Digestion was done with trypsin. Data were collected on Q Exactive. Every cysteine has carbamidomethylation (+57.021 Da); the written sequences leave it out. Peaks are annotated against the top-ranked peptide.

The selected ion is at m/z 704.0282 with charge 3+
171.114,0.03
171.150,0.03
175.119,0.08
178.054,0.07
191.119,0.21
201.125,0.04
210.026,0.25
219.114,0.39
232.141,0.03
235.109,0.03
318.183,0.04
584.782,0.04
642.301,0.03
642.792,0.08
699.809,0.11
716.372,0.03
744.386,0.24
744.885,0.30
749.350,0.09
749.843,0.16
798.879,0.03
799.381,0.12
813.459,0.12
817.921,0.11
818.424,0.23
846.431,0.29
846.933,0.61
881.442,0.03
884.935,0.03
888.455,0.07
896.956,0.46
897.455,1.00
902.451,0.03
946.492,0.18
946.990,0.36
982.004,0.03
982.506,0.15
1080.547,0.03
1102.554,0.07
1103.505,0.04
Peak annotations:
175.12	y1
232.14	y2
1102.55	y11
744.39	y15 2+
817.92	y16 2+
846.43	y17 2+
896.96	y18 2+
946.49	y19 2+
982.00	y20 2+
219.11	b2
318.18	b3
191.12	a2
744.89	y15 2+ isotope
946.99	y19 2+ isotope
Top hit: FAVTGFGATRPIASNATSEGR (90%)
Formula: C91H144N28O30
Calculated mass: 2109.0603 Da
Intensity explained: 44%
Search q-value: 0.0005
Precursor neutral mass: 2109.063 Da
Order not fixed by the main ion series: G7-R10, P11-E19